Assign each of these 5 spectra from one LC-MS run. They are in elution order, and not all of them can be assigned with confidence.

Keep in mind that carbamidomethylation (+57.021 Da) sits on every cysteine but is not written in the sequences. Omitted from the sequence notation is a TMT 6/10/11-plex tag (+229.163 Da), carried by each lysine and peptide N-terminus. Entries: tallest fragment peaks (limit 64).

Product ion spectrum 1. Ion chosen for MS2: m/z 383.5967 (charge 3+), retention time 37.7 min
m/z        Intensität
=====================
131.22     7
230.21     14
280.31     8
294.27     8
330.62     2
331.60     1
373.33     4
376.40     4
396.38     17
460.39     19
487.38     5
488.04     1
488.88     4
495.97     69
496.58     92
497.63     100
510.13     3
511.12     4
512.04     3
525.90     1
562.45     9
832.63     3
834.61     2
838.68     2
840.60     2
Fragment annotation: -
Best candidate: no reliable match
Precursor neutral mass: 1147.768 Da

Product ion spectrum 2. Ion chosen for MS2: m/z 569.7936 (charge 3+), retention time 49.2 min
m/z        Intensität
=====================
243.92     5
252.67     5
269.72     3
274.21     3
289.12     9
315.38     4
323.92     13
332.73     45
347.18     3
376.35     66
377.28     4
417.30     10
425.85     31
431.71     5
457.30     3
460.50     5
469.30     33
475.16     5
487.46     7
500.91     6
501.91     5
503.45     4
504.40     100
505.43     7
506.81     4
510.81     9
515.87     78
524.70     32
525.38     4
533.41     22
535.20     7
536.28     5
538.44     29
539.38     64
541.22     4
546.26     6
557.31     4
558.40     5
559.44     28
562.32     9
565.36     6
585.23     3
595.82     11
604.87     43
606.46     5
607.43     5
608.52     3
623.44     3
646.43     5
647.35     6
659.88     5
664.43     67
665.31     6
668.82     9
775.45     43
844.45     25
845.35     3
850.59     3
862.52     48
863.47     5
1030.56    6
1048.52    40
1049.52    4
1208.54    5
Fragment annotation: -
Best candidate: not identified
Precursor neutral mass: 1706.359 Da

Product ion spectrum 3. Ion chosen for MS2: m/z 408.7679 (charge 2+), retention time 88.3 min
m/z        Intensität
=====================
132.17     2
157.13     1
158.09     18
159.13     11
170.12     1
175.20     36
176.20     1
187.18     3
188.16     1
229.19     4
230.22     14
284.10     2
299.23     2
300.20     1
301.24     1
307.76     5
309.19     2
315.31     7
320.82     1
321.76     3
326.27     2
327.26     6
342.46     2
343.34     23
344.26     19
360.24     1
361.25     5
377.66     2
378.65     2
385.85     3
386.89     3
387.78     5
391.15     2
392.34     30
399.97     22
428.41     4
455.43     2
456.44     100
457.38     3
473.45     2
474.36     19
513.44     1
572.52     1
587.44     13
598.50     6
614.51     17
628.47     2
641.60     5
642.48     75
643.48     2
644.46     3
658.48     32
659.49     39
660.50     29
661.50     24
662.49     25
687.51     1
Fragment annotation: -
Best candidate: no reliable match
Precursor neutral mass: 815.521 Da

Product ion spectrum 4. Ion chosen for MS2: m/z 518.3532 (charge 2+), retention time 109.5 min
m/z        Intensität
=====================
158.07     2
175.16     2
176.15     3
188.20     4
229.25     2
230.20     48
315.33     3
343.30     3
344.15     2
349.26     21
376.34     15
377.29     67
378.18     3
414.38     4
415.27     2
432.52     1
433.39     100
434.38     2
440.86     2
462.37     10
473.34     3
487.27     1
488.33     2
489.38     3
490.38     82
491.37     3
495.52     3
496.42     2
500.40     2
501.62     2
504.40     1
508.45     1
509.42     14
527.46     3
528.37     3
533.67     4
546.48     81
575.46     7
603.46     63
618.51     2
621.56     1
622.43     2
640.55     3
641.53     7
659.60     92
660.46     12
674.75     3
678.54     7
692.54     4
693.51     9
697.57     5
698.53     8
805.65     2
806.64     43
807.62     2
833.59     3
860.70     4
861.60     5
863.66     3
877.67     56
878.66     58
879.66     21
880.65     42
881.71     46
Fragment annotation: -
Best candidate: no reliable match
Precursor neutral mass: 1034.692 Da

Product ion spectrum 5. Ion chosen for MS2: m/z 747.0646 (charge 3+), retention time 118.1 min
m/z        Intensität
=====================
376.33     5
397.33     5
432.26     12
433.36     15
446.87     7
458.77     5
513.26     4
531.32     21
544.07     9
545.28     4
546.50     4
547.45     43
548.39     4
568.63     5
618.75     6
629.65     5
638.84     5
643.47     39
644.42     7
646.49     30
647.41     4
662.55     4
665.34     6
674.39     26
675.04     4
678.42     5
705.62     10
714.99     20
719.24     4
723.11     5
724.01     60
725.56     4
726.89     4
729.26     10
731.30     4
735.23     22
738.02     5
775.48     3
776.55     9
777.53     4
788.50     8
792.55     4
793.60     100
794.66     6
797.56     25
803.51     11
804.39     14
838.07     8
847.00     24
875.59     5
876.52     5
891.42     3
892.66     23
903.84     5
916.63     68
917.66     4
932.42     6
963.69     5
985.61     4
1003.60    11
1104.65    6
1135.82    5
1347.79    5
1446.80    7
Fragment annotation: -
Best candidate: no reliable match
Precursor neutral mass: 2238.172 Da

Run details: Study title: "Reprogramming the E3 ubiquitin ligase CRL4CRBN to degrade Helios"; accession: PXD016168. Species of origin: Homo sapiens. Experimental condition: run type: fraction series; strain: Jurkat; material: cells; health: T-cell acute lymphoblastic leukemia cell line; time: 4 hours; tmt channels: vehicle (DMSO) x3, ALV1 1 µM, ALV2 1 µM; fraction: 18. Peptides were generated by digestion with trypsin. Spectra were recorded on Orbitrap Fusion Lumos using CID fragmentation. Expect fragment mass errors of up to 0.5 m/z.